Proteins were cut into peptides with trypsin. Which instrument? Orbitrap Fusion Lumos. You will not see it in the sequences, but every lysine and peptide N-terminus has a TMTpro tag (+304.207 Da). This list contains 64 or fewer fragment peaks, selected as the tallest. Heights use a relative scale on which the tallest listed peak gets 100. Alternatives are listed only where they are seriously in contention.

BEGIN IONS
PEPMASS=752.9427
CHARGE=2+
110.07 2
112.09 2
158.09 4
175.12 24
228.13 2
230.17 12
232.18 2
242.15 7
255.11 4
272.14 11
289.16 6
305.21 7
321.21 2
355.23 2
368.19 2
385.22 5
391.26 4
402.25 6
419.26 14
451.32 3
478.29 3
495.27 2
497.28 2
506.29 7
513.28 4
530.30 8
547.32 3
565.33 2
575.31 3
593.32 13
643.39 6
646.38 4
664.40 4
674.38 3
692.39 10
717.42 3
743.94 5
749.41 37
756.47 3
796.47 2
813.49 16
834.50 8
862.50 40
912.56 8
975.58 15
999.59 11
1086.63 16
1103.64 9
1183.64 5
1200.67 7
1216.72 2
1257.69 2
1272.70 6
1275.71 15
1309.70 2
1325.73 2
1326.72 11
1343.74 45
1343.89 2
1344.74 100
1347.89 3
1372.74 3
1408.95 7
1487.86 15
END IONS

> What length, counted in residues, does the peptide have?
11 amino acid residues.

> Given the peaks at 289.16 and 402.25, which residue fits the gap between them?
Peak-to-peak difference 113.09; matches leucine or isoleucine (L/I), residue mass 113.08.

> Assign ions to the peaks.
175.12 -> y(1) +R, 289.16 -> y(2) +N, 402.25 -> y(3) +L, 530.30 -> y(4) +Q, 643.39 -> y(5) +I, 756.47 -> y(6) +L, 813.49 -> y(7) +G, 912.56 -> y(8) +V, 999.59 -> y(9) +S, 1086.63 -> y(10) +S, 419.26 -> b(1) +N, 506.29 -> b(2) +S, 593.32 -> b(3) +S, 692.39 -> b(4) +V, 749.41 -> b(5) +G, 862.50 -> b(6) +L, 975.58 -> b(7) +I, 1103.64 -> b(8) +Q, 1216.72 -> b(9) +L, 158.09 -> y(1)-NH3, 272.14 -> y(2)-NH3, 385.22 -> y(3)-NH3, 513.28 -> y(4)-NH3, 796.47 -> y(7)-NH3, 575.31 -> b(3)-H2O, 674.38 -> b(4)-H2O, 391.26 -> a(1), 478.29 -> a(2), 565.33 -> a(3), 664.40 -> a(4), 834.50 -> a(6), 743.94 -> parent-H2O++, 228.13 -> internal LN, 242.15 -> internal IQ, 355.23 -> internal LIQ, 112.09 -> imm(R-NH3), 305.21 -> cleaved tag

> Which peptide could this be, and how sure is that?
#1 NSSVGLIQLNR [near certain]